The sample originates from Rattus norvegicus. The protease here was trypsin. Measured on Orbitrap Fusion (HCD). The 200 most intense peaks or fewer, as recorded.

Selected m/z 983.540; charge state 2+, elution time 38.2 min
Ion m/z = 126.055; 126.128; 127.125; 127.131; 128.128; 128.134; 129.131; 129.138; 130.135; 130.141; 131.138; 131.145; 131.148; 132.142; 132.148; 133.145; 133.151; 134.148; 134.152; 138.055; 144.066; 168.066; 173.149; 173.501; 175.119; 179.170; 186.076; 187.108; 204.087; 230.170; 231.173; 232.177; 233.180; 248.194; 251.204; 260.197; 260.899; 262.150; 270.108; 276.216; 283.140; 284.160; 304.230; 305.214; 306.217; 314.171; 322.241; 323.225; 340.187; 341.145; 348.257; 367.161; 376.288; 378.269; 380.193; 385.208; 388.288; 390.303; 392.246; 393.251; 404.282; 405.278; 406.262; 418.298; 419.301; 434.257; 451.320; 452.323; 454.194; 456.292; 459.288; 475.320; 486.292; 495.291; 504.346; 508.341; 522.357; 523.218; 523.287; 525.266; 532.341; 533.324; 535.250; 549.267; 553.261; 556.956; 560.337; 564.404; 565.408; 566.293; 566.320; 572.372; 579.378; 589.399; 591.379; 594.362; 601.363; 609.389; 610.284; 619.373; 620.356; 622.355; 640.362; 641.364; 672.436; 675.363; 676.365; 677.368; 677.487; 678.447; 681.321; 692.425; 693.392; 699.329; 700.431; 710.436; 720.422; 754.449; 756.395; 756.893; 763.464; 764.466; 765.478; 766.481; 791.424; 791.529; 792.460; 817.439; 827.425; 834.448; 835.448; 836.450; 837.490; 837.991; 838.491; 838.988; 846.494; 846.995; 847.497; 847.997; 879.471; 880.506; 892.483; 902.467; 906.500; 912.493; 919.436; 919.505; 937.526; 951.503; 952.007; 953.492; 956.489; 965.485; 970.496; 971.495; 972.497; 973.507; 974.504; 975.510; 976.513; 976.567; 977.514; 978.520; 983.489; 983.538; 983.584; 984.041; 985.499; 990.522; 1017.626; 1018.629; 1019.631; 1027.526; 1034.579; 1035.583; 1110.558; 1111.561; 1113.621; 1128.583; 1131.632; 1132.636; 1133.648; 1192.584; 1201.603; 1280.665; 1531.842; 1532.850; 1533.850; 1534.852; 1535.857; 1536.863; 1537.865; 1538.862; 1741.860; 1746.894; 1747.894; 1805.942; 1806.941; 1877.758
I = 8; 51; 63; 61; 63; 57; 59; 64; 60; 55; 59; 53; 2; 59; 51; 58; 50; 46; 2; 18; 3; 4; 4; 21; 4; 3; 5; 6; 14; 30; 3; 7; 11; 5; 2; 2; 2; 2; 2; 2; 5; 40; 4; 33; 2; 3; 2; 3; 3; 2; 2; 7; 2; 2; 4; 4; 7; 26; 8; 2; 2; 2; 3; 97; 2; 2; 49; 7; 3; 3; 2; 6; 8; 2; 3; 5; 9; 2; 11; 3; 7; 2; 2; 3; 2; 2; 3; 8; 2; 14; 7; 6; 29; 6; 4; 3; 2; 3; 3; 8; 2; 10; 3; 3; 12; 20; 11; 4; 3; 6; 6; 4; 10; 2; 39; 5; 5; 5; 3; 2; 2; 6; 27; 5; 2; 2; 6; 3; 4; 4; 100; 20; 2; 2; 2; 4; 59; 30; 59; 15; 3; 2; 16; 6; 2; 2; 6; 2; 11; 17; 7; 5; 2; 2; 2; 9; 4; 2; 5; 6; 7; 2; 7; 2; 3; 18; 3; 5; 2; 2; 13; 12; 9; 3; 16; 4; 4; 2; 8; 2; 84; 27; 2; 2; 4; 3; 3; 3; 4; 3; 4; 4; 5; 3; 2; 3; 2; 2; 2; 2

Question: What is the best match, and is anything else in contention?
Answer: [TMTpro]-IGGSTDPPGDSVGAK[TMTpro] - 0.99

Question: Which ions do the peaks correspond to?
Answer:
- 835.448: b6+
- 418.298: b1+
- 1131.632: y9+
- 129.138: reporter
- 128.128: reporter
- 127.125: reporter
- 127.131: reporter
- 130.135: reporter
- 132.142: reporter
- 131.138: reporter
- 129.131: reporter
- 133.145: reporter
- 128.134: reporter
- 130.141: reporter
- 131.145: reporter
- 126.128: reporter
- 132.148: reporter
- 133.151: reporter
- 451.320: y1+
- 134.148: reporter
- 305.214: whole tag
- 579.378: y3+
- 1132.636: y9+ 13C
- 765.478: y5+
- 390.303: a1+
- 836.450: b6+ 13C
- 983.538: precursor++
- 1034.579: y8+
- 937.526: y7+
- 522.357: y2+
- 619.373: b4+
- 1113.621: y9-H2O+
- 367.161: int. DPPG
- 452.323: y1+ 13C
- 532.341: b3+
- 566.320: y9++
- 187.108: int. SV
- 475.320: b2+
- 678.447: y4+
- 766.481: y5+ 13C
- 984.041: precursor++ 13C
- 720.422: b5+
- 591.379: a4+
- 1201.603: b10+
- 692.425: a5+
- 1035.583: y8+ 13C
- 817.439: b6-H2O+
- 504.346: a3+
- 454.194: int. PPGDS
- 1133.648: y9+ 13C2
- 553.261: int. PPGDSV
- 419.301: b1+ 13C
- 880.506: y6+
- 601.363: b4-H2O+
- 270.108: int. PGD
- 131.148: reporter
- 306.217: whole tag 13C
- 134.152: reporter

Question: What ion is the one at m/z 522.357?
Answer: The ion y2+ accounts for m/z 522.357: the last 2 residues (AK), charge 1+.

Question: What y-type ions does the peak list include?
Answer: y1, y2, y3, y4, y5, y6, y7, y8 and y9.

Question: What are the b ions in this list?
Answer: b1, b2, b3, b4, b5, b6 and b10.